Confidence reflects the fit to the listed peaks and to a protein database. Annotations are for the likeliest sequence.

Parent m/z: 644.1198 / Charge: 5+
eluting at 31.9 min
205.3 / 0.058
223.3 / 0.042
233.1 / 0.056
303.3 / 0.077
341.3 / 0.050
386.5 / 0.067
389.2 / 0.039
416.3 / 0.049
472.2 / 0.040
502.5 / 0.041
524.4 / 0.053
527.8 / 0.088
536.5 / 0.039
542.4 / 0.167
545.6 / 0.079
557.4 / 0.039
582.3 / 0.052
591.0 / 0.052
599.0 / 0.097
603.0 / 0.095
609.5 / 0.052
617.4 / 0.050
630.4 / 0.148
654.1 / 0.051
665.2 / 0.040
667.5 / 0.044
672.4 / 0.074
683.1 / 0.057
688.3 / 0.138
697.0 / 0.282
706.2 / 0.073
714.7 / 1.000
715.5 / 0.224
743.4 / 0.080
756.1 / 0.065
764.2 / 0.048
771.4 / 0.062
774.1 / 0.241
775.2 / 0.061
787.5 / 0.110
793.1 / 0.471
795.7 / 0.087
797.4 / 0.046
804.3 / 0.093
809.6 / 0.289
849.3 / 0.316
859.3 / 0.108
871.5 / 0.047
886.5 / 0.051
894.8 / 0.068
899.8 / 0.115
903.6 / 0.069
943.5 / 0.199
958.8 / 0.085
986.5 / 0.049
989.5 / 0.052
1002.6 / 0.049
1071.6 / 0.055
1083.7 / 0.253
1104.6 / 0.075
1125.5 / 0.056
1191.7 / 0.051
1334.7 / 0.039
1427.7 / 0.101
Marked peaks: nothing assigned
Candidate: no peptide assigned

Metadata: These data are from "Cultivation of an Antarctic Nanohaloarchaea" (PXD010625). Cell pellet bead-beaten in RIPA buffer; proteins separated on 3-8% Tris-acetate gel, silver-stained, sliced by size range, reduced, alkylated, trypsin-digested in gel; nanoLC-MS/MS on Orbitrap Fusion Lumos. Sample details: run type: fraction series; organism: Candidatus Nanohaloarchaeum antarcticus with Halorubrum lacusprofundi (enrichment co-culture); material: cells (whole cell protein extract); extract: SDS-PAGE gel slice, in-gel trypsin digest; fraction: gel slice 52-95 kDa. The digesting enzyme was trypsin. The spectra were recorded on Orbitrap Fusion Lumos. Low-resolution MS/MS; allow 0.5 m/z on fragment masses.